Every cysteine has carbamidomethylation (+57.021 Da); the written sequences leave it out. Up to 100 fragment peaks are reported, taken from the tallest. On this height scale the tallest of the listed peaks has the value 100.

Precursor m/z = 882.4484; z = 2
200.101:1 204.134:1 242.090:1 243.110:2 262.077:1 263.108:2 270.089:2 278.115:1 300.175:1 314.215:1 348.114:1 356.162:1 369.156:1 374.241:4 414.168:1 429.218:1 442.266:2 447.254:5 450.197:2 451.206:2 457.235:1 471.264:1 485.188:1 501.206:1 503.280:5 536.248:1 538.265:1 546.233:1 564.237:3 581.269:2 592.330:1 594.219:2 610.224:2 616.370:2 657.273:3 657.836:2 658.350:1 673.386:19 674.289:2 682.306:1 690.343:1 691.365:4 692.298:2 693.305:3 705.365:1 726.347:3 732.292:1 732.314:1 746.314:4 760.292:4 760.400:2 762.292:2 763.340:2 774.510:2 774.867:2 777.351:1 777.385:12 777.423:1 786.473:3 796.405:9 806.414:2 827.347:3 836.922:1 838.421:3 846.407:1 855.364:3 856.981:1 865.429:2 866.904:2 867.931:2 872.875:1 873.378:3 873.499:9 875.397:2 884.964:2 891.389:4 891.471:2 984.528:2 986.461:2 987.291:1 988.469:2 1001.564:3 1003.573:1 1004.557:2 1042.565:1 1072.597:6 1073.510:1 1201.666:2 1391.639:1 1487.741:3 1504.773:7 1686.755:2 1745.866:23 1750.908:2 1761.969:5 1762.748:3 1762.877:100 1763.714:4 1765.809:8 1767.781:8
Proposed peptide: ATSW(+3.99)NQAQSLGLEGLGK (90%)
Mods: oxidation to kynurenine on W4; Calculated monoisotopic mass: 1762.8850 Da; Error: -1.5 ppm; Cleavages seen: 13 of 16; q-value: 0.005; Organism: Akkermansia muciniphila; Residues whose order the peaks leave open: A1-T2, G14-L15, G16-K17
Peaks accounted for: 204.134 is y2, 374.241 is y4, 450.197 is b4, 503.280 is y5, 536.248 is a5, 546.233 is b5-H2O, 564.237 is b5, 616.370 is y6, 673.386 is y7, 674.289 is b6-H2O, 692.298 is b6, 746.314 is b7-NH3, 763.340 is b7, 786.473 is y8, 796.405 is y15^2, 838.421 is y16-NH3^2, 873.378 is b8-H2O, 873.499 is y9, 891.389 is b8, 984.528 is y10-NH3, 1001.564 is y10, 1072.597 is y11, 1073.510 is b10-H2O, 1487.741 is y14-NH3, 1504.773 is y14

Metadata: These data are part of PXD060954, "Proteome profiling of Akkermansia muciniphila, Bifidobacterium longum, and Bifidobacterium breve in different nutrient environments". The biological material was derived from Akkermansia muciniphila ATCC BAA-835. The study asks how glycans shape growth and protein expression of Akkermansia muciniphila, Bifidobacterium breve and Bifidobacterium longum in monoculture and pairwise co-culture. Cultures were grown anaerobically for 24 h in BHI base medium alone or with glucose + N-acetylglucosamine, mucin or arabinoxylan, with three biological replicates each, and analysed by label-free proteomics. Experimental condition: strain: ATCC BAA-835; treatment: monoculture; medium: BHI base medium; material: cell pellet; time: 24 h. Digestion was done with trypsin. Instrument used: timsTOF Pro.